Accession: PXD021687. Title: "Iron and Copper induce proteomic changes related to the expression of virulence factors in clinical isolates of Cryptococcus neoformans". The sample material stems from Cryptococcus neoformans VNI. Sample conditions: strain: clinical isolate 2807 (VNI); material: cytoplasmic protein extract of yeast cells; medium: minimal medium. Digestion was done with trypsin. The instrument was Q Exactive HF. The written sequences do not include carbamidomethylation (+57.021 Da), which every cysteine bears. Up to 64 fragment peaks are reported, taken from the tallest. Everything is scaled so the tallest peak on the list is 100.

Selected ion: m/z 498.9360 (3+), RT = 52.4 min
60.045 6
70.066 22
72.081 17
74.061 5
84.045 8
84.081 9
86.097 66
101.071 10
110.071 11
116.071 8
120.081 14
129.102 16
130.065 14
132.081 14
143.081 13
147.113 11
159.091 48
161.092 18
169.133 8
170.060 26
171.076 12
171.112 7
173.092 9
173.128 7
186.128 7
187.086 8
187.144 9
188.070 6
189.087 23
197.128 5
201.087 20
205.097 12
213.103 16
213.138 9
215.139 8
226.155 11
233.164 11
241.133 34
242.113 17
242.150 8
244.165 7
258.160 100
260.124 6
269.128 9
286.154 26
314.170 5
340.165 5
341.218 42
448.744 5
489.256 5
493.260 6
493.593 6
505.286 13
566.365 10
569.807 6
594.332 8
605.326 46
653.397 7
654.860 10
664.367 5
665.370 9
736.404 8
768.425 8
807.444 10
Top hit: WVAEIQDSPKPPK
Probability correct: 0.99
Modifications: none | Error: -1.1 ppm | Explained intensity: 60% | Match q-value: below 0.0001 | Protein match: 6-phosphogluconolactonase (CNAG_02133, J9VQJ2) | Location: 192-204 | Organism: Cryptococcus neoformans
Fragment ions: y(1)+ = 147.113 | y(1)++ = 74.061 | y(2)+ = 244.165 | y(3)+ = 341.218 | y(3)++ = 171.112 | y(5)+ = 566.365 | y(6)+ = 653.397 | y(7)+ = 768.425 | y(8)++ = 448.744 | y(9)++ = 505.286 | y(10)++ = 569.807 | y(11)++ = 605.326 | y(12)++ = 654.860 | b(2)+ = 286.154 | y(1)-H2O+ = 129.102 | y(2)-H2O+ = 226.155 | a(2)+ = 258.160 | prec-NH3+++ = 493.260 | int(AE-CO) = 173.092 | int(AE) = 201.087 | int(IQ) = 242.150 | int(AEI) = 314.170 | S immonium = 60.045 | P immonium = 70.066 | V immonium = 72.081 | E-H2O immonium = 84.045 | K-NH3 immonium = 84.081 | L/I immonium = 86.097 | Q immonium = 101.071 | W immonium = 159.091 | prec-NH3+++ isotope = 493.593